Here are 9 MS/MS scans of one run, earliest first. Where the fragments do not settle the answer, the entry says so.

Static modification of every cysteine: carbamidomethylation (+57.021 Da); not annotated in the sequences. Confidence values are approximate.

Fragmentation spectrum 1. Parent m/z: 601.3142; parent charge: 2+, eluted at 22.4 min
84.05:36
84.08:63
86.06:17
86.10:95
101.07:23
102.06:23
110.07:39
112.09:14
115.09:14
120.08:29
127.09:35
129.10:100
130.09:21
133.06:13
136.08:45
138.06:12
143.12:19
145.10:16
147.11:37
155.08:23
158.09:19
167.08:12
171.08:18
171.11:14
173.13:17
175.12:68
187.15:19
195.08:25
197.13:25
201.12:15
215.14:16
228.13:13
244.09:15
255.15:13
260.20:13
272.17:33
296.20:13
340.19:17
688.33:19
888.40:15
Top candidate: LTVAESEAEPR - firm
Modified residues: none
Molecular formula: C50H84N14O20
Bond coverage: 5 of 10
Assigned peaks: immonium E-H2O at 84.05, immonium L/I at 86.10, immonium E at 102.06, immonium R-NH3 at 112.09, y1-NH3 at 158.09, y1 at 175.12, a2 at 187.15, b2-H2O at 197.13, b2 at 215.14, y2-NH3 at 255.15, y2 at 272.17, b3-H2O at 296.20, y6 at 688.33, y8 at 888.40

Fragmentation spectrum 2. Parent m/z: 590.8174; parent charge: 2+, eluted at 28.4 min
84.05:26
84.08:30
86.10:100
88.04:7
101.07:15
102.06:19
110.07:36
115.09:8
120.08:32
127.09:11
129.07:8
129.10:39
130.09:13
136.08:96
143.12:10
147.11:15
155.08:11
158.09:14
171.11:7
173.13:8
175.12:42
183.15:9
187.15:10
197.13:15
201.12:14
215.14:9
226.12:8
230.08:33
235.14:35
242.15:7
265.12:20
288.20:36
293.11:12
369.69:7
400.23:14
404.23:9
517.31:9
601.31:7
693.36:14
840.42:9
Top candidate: YVETATIDIR - tentative; else GPKGQQGEPGPK isolated at M+1 - speculative
Different peptides fit this precursor.
Assigned peaks (best match): immonium E-H2O at 84.05, immonium L/I at 86.10, immonium D at 88.04, immonium E at 102.06, immonium Y at 136.08, y1-NH3 at 158.09, y1 at 175.12, a2 at 235.14, y2 at 288.20

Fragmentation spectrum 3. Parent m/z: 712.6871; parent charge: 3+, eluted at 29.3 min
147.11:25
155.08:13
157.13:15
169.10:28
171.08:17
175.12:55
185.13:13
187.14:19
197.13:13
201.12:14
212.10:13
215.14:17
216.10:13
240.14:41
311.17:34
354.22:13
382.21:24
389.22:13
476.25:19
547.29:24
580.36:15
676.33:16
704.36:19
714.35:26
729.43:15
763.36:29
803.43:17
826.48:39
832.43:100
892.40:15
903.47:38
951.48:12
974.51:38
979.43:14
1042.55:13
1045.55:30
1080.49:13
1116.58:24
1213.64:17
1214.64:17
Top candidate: TLAHLFSGTQTSESEASGGGAK - good
Modified residues: none
Molecular formula: C89H142N26O35
Bond coverage: 10 of 21
Assigned peaks: y1 at 147.11, a2 at 187.14, b2-H2O at 197.13, y2-NH3 at 201.12, b2 at 215.14, internal ASG at 216.10, y5 at 389.22, y6 at 476.25, y7 at 547.29, y8 at 676.33, y9 at 763.36, y10 at 892.40, y11 at 979.43, y12 at 1080.49

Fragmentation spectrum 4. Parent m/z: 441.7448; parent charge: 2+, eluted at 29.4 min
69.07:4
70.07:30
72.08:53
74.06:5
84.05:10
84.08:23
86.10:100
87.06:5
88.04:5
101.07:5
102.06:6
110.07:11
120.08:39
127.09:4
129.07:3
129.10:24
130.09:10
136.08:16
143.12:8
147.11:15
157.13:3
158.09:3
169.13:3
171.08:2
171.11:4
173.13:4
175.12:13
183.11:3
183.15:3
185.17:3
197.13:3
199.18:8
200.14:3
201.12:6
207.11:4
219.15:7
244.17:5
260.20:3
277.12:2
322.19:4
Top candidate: VFFENVK - tentative
Assigned peaks: immonium V at 72.08, immonium E-H2O at 84.05, immonium K-NH3 at 84.08, immonium N at 87.06, immonium E at 102.06, immonium F at 120.08, y1-H2O at 129.10, y1-NH3 at 130.09, y1 at 147.11, a2 at 219.15

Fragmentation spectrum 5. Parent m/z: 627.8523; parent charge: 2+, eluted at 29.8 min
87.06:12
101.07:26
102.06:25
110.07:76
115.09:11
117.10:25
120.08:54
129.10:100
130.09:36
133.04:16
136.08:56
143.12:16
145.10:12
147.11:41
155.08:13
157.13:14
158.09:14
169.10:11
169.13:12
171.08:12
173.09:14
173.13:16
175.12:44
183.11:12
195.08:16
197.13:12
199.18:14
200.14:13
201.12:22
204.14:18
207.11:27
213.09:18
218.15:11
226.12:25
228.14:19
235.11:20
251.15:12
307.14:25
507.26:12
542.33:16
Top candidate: SFVHLEPQLGK - good
Modified residues: none
Molecular formula: C58H91N15O16
Bond coverage: 4 of 10
Assigned peaks: immonium Q at 101.07, immonium E at 102.06, immonium H at 110.07, immonium F at 120.08, y1-H2O at 129.10, y1-NH3 at 130.09, y1 at 147.11, y2 at 204.14, a2 at 207.11, b2 at 235.11, y5 at 542.33

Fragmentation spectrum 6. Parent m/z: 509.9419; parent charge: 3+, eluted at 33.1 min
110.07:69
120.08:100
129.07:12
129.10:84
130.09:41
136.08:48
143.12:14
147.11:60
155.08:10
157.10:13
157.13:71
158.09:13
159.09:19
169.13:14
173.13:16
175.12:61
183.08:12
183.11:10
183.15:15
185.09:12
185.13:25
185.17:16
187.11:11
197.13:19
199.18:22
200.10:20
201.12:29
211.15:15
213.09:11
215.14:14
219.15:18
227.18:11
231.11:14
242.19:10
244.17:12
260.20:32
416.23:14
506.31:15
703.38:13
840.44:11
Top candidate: LAQFVEHWQELK - good
Modified residues: none
Molecular formula: C72H106N18O19
Bond coverage: 5 of 11
Assigned peaks: immonium H at 110.07, immonium F at 120.08, y1-H2O at 129.10, y1-NH3 at 130.09, y1 at 147.11, a2 at 157.13, immonium W at 159.09, b2 at 185.13, internal AQ at 200.10, y2-H2O at 242.19, y2 at 260.20, y5 at 703.38, y6 at 840.44

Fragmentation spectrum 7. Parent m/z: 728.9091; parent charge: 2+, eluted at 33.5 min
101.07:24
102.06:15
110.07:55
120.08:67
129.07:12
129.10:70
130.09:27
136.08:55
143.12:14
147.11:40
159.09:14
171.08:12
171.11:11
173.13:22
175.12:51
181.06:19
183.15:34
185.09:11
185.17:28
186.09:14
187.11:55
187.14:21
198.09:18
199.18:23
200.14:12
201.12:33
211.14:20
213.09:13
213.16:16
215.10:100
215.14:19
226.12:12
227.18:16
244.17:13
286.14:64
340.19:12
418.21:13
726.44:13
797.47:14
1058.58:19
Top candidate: DVALPIETEAATVK - good
Modified residues: none
Molecular formula: C64H109N15O23
Bond coverage: 4 of 13
Assigned peaks: immonium E at 102.06, y1-H2O at 129.10, y1-NH3 at 130.09, y1 at 147.11, a2 at 187.11, b2 at 215.10, b3 at 286.14, internal PIE at 340.19, y10 at 1058.58

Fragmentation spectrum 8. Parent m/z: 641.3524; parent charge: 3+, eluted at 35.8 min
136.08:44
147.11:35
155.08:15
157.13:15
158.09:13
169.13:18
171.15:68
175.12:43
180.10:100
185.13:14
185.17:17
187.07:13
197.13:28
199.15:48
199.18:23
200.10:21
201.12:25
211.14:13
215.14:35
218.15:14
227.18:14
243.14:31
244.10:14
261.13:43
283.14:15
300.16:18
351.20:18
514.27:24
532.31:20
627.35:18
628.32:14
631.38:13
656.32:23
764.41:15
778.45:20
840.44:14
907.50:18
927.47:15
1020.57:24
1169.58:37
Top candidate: VVLEGAALGGQYHLYGFK - good
Modified residues: none
Molecular formula: C91H136N22O24
Bond coverage: 8 of 17
Assigned peaks: immonium Y at 136.08, y1 at 147.11, a2 at 171.15, b2 at 199.15, internal GAA at 200.10, internal LEG at 300.16, y3 at 351.20, y4 at 514.27, y5 at 627.35, y6 at 764.41, y7 at 927.47, y10 at 1169.58
Likely co-fragmented peptide: LM[+15.9949]LEFVSNIAK/2 at m/z 640.86, with y2 at 218.15, b2 at 261.13, y5 at 532.31, y6 at 631.38, y7 at 778.45, y8 at 907.50, y9 at 1020.57

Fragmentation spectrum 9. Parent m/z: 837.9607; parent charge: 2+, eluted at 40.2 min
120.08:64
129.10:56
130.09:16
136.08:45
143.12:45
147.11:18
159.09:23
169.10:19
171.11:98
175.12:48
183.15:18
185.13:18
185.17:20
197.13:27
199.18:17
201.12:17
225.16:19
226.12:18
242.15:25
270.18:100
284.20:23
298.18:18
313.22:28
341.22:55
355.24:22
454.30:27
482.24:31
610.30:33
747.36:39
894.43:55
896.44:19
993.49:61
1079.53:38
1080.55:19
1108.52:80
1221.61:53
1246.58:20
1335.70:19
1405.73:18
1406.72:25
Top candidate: AVVALIDVFHQYSGR - firm
Modified residues: none
Molecular formula: C77H119N21O21
Bond coverage: 11 of 14
Assigned peaks: immonium F at 120.08, immonium Y at 136.08, a2 at 143.12, b2 at 171.11, y1 at 175.12, internal AL at 185.13, b3 at 270.18, internal VAL at 284.20, a4 at 313.22, b4 at 341.22, b5 at 454.30, y4 at 482.24, y5 at 610.30, y6 at 747.36, y7 at 894.43, y8 at 993.49, y9 at 1108.52, y10 at 1221.61, y12 at 1405.73

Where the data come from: Organisms in this study: Rattus norvegicus and Cavia porcellus. Sample details: run type: fraction series; material: cochlea (whole tissue); health: healthy; extract: SDS-PAGE in-gel trypsin digest; fraction: gel slice 2. Digestion was done with trypsin. Precursors were fragmented using HCD; instrument: Q Exactive.